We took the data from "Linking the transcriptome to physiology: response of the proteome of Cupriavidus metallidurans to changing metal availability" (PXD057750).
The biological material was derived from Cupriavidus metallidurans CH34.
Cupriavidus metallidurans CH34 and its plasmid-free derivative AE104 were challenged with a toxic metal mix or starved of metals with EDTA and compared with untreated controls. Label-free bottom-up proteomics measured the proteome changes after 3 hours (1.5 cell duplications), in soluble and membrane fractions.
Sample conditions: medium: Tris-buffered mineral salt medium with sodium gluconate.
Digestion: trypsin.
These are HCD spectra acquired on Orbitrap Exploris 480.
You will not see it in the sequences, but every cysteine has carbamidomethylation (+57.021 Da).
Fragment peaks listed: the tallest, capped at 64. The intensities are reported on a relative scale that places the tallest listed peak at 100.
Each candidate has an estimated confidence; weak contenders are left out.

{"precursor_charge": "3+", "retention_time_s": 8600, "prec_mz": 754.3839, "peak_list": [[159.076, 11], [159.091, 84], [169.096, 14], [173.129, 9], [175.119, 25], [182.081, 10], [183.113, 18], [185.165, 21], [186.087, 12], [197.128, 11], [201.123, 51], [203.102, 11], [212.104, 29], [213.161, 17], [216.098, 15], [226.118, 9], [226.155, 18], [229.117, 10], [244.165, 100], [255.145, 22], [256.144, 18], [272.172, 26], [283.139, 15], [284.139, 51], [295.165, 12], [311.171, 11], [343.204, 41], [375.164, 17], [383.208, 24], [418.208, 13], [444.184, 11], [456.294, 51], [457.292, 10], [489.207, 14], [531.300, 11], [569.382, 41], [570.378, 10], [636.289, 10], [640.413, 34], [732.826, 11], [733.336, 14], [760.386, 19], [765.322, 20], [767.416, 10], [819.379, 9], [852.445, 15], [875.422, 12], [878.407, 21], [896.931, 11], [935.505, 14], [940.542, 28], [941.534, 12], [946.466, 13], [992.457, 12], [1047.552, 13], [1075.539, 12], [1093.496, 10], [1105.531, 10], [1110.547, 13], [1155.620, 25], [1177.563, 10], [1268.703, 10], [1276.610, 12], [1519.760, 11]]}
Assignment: EVPGYGNFEINTWNALLAPR (0.99)
Modified residues: none
Chemical formula: C104H153N27O30
Theoretical neutral mass: 2260.1277 Da
Error: +1.0 ppm
Share of listed intensity explained: 38%
Bonds covered: 10 of 19
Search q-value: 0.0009
Precursor neutral mass: 2260.130 Da
Order taken from the database: E1-V2, P3-E9, N11-T12, W13-N14
Fragment annotation: imm W = 159.091; a2 = 201.123; y4 = 456.294; y5 = 569.382; y3 = 343.204; y6 = 640.413; y8 = 940.542; y2 = 272.172; y1 = 175.119; y10 = 1155.620; y2-NH3 = 255.145; PGYG internal = 375.164; PGYGN internal = 489.207; b2 = 229.117; y11 = 1268.703